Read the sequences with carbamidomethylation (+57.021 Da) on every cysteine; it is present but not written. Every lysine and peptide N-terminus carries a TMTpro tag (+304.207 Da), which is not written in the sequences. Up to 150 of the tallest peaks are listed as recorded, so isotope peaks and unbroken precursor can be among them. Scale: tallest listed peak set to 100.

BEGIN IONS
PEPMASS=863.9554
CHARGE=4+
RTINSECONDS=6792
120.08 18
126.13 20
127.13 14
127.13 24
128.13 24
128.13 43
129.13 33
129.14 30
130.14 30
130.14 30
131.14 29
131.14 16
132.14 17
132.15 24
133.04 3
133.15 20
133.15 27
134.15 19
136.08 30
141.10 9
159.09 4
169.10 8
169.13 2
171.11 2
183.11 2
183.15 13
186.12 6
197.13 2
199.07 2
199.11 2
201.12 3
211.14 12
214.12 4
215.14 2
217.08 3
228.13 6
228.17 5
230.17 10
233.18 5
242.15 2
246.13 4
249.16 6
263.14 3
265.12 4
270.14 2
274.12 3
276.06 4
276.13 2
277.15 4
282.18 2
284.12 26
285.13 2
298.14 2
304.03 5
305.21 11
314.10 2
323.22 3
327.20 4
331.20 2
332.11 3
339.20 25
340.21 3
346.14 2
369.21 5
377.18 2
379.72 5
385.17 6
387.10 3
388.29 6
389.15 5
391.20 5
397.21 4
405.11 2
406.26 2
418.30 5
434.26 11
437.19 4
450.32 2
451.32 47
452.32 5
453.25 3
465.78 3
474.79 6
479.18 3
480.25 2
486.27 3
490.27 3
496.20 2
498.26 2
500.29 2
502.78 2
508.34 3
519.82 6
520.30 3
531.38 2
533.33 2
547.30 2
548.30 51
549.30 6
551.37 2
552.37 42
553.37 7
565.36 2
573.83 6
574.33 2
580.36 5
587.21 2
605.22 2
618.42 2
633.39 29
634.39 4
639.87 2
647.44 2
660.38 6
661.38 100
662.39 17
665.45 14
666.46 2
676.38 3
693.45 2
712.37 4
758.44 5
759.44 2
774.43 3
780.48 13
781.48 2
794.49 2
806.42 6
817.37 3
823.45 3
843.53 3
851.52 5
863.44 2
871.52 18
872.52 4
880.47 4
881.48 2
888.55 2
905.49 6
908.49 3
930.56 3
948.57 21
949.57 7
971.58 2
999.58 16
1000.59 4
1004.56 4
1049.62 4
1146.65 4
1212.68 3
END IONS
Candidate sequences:
* ENIPLQFSEDCLYLNVYTPADLTK with an M+1 precursor: 90%
Formula: C144[13C]14H245N31[15N]4O48S
Explained intensity: 87%
Bond coverage: 15 of 23
Assignments:
- 120.08: immonium F
- 126.13: reporter
- 127.13: reporter
- 127.13: reporter
- 128.13: reporter
- 128.13: reporter
- 129.13: reporter
- 129.14: reporter
- 130.14: reporter
- 130.14: reporter
- 131.14: reporter
- 131.14: reporter
- 132.14: reporter
- 132.15: reporter
- 133.04: immonium C(cam)
- 133.15: reporter
- 133.15: reporter
- 134.15: reporter
- 136.08: immonium Y
- 141.10: int. PA-CO
- 169.10: int. PA
- 171.11: int. TP-CO
- 183.15: int. IP-CO
- 186.12: int. NV-CO
- 197.13: int. LT-H2O
- 199.07: int. SE-H2O
- 199.11: int. TP
- 211.14: int. IP
- 214.12: int. NV
- 215.14: int. LT
- 217.08: int. SE
- 228.13: int. NI
- 242.15: int. LQ
- 246.13: int. CL-CO
- 249.16: int. LY-CO
- 263.14: int. VY
- 265.12: int. YT
- 270.14: int. TPA
- 274.12: int. CL
- 276.06: int. DC
- 276.13: int. QF
- 277.15: int. LY
- 284.12: int. PAD
- 285.13: int. PAD iso1
- 305.21: tag ion
- 314.10: int. SED-H2O
- 327.20: int. LNV
- 332.11: int. SED
- 339.20: int. PLQ
- 340.21: int. PLQ iso1
- 377.18: int. NVY
- 385.17: int. TPAD
- 387.10: int. EDC-H2O
- 389.15: int. DCL
- 391.20: int. YLN
- 397.21: int. PADL
- 405.11: int. EDC
- 406.26: a1
- 434.26: b1
- 437.19: int. CLY
- 451.32: y1
- 452.32: y1 iso1
- 465.78: y6-H2O++
- 474.79: y6++
- 479.18: int. FSED
- 486.27: int. PLQF
- 490.27: int. YLNV
- 498.26: int. PADLT
- 520.30: a2
- 548.30: b2
- 549.30: b2 iso1
- 552.37: y2
- 553.37: y2 iso1
- 633.39: a3
- 634.39: a3 iso1
- 647.44: y3-H2O
- 661.38: b3
- 662.39: b3 iso1
- 665.45: y3
- 666.46: y3 iso1
- 758.44: b4
- 759.44: b4 iso1
- 780.48: y4
- 781.48: y4 iso1
- 843.53: a5
- 851.52: y5
- 871.52: b5
- 872.52: b5 iso1
- 930.56: y6-H2O
- 948.57: y6
- 949.57: y6 iso1
- 971.58: a6
- 999.58: b6
- 1000.59: b6 iso1
- 1049.62: y7
- 1146.65: b7
- 1212.68: y8

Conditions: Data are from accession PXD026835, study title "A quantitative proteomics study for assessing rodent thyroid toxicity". Sample source (organism): Rattus norvegicus. Sample details: strain: Wistar (RjHan:WI), male; material: liver; fraction: 1. Digestion was done with trypsin. The measurements used Q Exactive HF as the mass spectrometer and HCD for fragmentation.